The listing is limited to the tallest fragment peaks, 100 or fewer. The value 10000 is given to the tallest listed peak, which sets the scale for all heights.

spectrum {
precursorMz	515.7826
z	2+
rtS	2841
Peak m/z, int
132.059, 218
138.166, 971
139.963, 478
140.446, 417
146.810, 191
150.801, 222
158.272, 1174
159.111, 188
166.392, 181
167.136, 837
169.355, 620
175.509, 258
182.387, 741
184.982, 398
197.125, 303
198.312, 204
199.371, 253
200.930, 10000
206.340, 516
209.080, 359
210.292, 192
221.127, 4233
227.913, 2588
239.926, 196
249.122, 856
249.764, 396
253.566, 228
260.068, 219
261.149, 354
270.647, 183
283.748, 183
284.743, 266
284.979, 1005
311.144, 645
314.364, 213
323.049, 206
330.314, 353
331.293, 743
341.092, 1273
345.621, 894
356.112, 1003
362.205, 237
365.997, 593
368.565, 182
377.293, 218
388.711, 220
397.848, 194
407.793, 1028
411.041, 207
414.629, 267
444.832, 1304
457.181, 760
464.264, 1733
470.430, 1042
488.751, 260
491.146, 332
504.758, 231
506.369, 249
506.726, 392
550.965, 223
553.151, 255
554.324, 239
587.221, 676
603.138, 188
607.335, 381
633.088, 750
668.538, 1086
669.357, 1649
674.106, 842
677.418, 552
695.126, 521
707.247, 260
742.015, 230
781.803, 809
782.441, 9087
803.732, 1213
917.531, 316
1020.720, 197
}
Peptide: no reliable match
Observed mass: 1029.551 Da

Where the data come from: The specimen is from Bombyx mori. Proteogenomic reannotation of the silkworm genome using about 9.8 million mass spectra pooled from earlier proteomics analyses of many silkworm tissues (silk glands, gonads, head, brain, endocrine glands, hemolymph, fat body, embryo) of domestic silkworm and posterior silk gland of wild silkworm. Spectra were searched to find new genes, splice variants and corrected gene models. Proteins extracted, separated by SDS-PAGE, in-gel digested; peptides analysed by shotgun nanoflow LC-MS/MS on an Ettan MDLC system coupled to an LTQ-Orbitrap. The proteins had been digested by trypsin. Instrument of acquisition: LTQ Orbitrap.